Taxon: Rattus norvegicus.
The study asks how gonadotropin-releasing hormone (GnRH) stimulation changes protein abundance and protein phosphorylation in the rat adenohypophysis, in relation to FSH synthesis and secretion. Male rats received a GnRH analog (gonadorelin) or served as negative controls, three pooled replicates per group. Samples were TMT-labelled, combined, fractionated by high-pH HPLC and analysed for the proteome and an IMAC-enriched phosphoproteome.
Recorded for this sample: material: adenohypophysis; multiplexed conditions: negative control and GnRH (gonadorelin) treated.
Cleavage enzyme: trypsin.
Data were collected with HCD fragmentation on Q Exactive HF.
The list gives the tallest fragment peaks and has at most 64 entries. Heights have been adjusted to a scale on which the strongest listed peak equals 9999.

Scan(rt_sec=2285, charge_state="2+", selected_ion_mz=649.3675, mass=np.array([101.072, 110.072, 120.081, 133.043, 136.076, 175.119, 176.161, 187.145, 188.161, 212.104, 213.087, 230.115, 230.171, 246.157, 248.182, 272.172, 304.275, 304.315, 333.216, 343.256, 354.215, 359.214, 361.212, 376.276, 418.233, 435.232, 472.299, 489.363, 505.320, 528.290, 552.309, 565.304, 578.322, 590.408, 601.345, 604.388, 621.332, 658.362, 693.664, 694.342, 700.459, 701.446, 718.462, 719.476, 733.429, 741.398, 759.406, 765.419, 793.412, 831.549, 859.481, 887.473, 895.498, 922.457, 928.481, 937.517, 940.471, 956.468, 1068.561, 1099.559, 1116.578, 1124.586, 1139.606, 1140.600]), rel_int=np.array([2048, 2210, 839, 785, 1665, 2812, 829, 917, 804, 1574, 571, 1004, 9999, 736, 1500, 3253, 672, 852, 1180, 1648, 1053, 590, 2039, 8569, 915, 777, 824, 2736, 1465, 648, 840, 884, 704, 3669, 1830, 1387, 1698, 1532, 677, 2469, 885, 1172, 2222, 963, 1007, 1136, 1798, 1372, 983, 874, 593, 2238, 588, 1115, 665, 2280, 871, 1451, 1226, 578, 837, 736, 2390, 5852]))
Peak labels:
376.276 y1 +K(tmt)
505.320 y2 +E
604.388 y3 +V
733.429 y4 +E
937.517 y6 +GF
361.212 b1 +(tmt)-M
418.233 b2 +G
565.304 b3 +F
694.342 b4 +E
793.412 b5 +V
922.457 b6 +E
333.216 a1
765.419 a5
120.081 imm(F)
230.171 intact tag
Best match: (tmt)-MGFEVEK(tmt)
Chance of being right: 99%
Calculated monoisotopic mass: 1296.7154 Da; Mass error: +3.9 ppm; Intensity explained: 35%; Bond coverage: 6 of 6; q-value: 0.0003; Source protein: Ataxin-10 (Atxn10, Q9ER24); Taxon: Rattus norvegicus; Neutral mass: 1296.720 Da